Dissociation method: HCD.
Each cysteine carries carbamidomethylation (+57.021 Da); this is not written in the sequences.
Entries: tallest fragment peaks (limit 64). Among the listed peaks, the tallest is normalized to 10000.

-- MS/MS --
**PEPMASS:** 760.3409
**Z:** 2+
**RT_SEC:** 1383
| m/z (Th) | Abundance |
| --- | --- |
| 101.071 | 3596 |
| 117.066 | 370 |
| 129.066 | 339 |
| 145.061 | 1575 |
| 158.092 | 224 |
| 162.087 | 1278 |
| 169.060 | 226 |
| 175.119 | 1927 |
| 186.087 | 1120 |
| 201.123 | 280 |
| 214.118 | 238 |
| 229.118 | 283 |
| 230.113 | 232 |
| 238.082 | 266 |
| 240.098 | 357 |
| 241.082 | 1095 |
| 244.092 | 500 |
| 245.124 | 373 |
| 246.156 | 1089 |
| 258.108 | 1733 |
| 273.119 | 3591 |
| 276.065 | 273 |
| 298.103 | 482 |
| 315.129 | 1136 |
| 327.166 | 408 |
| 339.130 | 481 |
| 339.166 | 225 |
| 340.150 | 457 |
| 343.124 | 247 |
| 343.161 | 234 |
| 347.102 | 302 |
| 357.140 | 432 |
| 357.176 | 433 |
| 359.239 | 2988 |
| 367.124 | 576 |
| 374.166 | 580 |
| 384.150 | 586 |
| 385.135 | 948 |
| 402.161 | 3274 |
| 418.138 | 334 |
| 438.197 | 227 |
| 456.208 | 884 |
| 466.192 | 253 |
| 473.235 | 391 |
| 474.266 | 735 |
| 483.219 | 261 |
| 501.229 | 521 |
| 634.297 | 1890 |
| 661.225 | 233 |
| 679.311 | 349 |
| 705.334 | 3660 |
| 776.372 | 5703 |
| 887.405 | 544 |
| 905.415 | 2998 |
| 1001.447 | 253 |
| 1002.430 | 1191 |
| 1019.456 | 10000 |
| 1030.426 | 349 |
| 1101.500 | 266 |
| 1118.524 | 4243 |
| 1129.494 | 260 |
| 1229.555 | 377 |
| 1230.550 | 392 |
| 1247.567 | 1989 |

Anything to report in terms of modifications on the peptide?
No modification to report.

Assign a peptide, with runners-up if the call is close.
SGQEVNEAACDIAR (confidence 0.99)

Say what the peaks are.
[(1019.456, "y9"), (776.372, "y7"), (1118.524, "y10"), (705.334, "y6"), (101.071, "imm. Q"), (273.119, "b3"), (402.161, "b4"), (905.415, "y8"), (359.239, "y3"), (1247.567, "y11"), (175.119, "y1"), (634.297, "y5"), (258.108, "int QE"), (145.061, "b2"), (1002.430, "y9-NH3"), (315.129, "int GQE"), (186.087, "int GQ"), (246.156, "y2"), (385.135, "b4-NH3"), (474.266, "y4"), (384.150, "b4-H2O"), (374.166, "a4"), (887.405, "y8-H2O"), (501.229, "b5"), (244.092, "int NE"), (357.176, "int QEV"), (1230.550, "y11-NH3"), (473.235, "a5"), (1229.555, "y11-H2O"), (245.124, "a3"), (117.066, "a2"), (240.098, "int QE-H2O"), (679.311, "y12-H2O++"), (418.138, "int AACD"), (347.102, "int ACD"), (229.118, "int EV"), (201.123, "int EV-CO"), (276.065, "int CD"), (1101.500, "y10-NH3"), (483.219, "b5-H2O"), (1001.447, "y9-H2O"), (214.118, "int VN"), (343.161, "int EVN"), (230.113, "int QE-CO"), (339.166, "int QEV-H2O"), (158.092, "y1-NH3")]

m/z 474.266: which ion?
At m/z 474.266 the ion is y4, which denotes the last 4 residues (DIAR), charge 1+.

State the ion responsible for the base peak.
The signal at m/z 1019.456 is annotated y9: the last 9 residues (NEAACDIAR), charge 1+.

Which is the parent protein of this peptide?
Betaine--homocysteine S-methyltransferase 1 (BHMT, Q93088), residues 95 to 108.